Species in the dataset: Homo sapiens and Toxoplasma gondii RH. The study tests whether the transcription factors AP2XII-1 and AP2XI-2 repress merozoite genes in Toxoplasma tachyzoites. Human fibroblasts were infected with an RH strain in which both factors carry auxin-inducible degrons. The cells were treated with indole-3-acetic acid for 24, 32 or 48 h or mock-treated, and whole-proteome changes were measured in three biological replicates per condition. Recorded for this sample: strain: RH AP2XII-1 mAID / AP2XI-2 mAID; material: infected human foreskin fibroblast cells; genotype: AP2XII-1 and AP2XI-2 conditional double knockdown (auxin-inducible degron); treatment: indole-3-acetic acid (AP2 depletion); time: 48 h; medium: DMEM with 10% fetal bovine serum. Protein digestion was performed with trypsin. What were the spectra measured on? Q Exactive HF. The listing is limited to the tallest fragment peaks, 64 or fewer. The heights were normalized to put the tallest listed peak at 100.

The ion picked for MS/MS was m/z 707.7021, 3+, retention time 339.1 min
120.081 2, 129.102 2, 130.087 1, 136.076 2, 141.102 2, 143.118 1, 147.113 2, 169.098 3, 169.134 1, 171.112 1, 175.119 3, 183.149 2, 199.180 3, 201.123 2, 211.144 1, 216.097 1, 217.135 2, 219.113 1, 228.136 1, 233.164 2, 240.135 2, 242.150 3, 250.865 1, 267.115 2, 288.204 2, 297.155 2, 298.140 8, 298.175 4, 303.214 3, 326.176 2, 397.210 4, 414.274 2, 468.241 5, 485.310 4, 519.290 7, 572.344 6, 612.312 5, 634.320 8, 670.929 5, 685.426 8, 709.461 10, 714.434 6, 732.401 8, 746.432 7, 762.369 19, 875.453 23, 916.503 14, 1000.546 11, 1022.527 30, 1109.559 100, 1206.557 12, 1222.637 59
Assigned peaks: 175.119 is y1+ | 303.214 is y2+ | 519.290 is y4+ | 634.320 is y5+ | 762.369 is y6+ | 875.453 is y7+ | 1022.527 is y8+ | 1109.559 is y9+ | 1222.637 is y10+ | 141.102 is int(PA-CO) | 143.118 is int(VA-CO) | 169.098 is int(PA) | 171.112 is int(VA) | 201.123 is int(SI) | 216.097 is int(AGS) | 228.136 is int(VAG) | 242.150 is int(LQ) | 298.140 is int(PAE) | 397.210 is int(PAEV) | 120.081 is immonium F
Suggested sequence: SSPAEVAGSILSFLQDSEKR
Estimated probability: 0.90
PTMs: none
Molecular formula: C91H149N25O33
Error: +4.5 ppm
Explained intensity: 68%
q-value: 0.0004
Measured neutral mass: 2120.084 Da